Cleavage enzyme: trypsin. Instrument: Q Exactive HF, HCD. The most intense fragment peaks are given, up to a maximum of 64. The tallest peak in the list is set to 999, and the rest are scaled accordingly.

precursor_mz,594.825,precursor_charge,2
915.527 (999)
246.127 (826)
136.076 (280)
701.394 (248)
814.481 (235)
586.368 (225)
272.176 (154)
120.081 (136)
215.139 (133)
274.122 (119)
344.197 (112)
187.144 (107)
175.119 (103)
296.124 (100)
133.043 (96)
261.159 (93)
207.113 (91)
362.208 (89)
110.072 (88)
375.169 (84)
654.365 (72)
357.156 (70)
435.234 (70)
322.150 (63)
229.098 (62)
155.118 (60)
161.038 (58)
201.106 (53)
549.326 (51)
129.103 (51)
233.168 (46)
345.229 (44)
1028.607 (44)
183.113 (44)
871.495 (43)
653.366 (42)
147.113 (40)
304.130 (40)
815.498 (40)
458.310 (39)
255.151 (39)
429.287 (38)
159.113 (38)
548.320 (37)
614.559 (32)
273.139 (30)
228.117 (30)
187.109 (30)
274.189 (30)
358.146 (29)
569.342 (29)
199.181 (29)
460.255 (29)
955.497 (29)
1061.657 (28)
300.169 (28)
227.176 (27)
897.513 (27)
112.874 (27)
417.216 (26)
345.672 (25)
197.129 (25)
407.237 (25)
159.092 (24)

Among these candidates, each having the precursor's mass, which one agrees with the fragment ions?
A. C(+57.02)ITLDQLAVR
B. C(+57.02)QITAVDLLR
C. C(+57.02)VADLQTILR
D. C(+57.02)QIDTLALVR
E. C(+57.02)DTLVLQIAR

Answer: A, C(+57.02)ITLDQLAVR.

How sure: confident
Explained peaks: 133.04 [a1], 175.12 [y1], 187.14 [internal IT-CO], 197.13 [internal IT-H2O], 215.14 [internal IT], 246.13 [a2], 274.12 [b2], 274.19 [y2], 345.23 [y3], 357.16 [b3-H2O], 375.17 [b3], 458.31 [y4], 569.34 [y5-NH3], 586.37 [y5], 701.39 [y6], 814.48 [y7], 897.51 [y8-H2O], 915.53 [y8], 1028.61 [y9]